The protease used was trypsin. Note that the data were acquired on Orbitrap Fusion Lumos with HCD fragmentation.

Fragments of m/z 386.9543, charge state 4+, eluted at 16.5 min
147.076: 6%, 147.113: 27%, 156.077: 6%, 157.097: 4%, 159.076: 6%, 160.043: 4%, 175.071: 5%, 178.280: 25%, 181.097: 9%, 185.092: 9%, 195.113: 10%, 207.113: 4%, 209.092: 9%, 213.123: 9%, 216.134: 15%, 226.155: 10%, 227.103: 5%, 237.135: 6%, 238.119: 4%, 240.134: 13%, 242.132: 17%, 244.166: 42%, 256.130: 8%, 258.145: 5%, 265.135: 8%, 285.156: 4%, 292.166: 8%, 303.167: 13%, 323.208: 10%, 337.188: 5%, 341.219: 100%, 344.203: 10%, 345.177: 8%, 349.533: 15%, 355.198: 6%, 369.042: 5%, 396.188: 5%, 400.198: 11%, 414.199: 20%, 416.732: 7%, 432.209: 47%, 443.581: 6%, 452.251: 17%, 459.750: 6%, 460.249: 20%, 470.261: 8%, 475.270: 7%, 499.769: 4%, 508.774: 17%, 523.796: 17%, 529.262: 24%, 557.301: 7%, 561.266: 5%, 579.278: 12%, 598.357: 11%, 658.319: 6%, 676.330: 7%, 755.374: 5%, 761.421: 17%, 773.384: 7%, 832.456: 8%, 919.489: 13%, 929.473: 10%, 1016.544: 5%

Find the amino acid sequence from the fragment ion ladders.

The neutral mass of the precursor (m/z 386.9543, 4+) is 1543.788 Da.

From the C-terminus, the y series, with water plus one proton (19.018) as its origin:
y1 147.113: +128.095 = K
y2 244.166: +97.053 = P
y3 341.219: +97.053 = P
y4 470.261: +129.042 = E
y5 598.357: +128.096 = K
y6 761.421: +163.064 = Y
y7 832.456: +71.035 = A
y8 919.489: +87.033 = S
y9 1016.544: +97.055 = P
From the last y ion to the whole peptide (MH+): 528.25 = residues not identified by this step

Reading the b ions from the N-terminus, with a proton (1.007) as the start:
b2 175.071: +174.064 = maybe S + S
b3 303.167: +128.096 = K
b4 432.209: +129.042 = E
b5 529.262: +97.053 = P

Sequence with mass gaps: (174.064 Da)KEPPSAYKEPPK.

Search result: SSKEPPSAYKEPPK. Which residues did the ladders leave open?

The gap of 174.064 is SS, calculated 174.064.
Calculated mass 1543.788 Da; observed 1543.788 Da.

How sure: confident, 99%
Peak assignments:
ion	m/z
y1	147.11
y2	244.17
y3	341.22
y4	470.26
y5	598.36
y6	761.42
y7	832.46
y7 2+	416.73
y8	919.49
y8 2+	460.25
y9	1016.54
y9 2+	508.77
y10 2+	557.30
b2	175.07
b3	303.17
b4	432.21
b5	529.26
b5 2+	265.14
y2-H2O	226.16
y3-H2O	323.21
y4-H2O	452.25
y9-H2O 2+	499.77
b3-H2O	285.16
b4-H2O	414.20
b5-H2O 2+	256.13
a2	147.08
int PS-CO	157.10
int SA	159.08
int PS	185.09
int PP	195.11
int EP-H2O	209.09
int SK	216.13
int EP	227.10
int KE-H2O	240.13
int KE	258.15
int YK	292.17
int KEP-H2O	337.19
int SKE	345.18
int KEP	355.20
int PSAYKE	676.33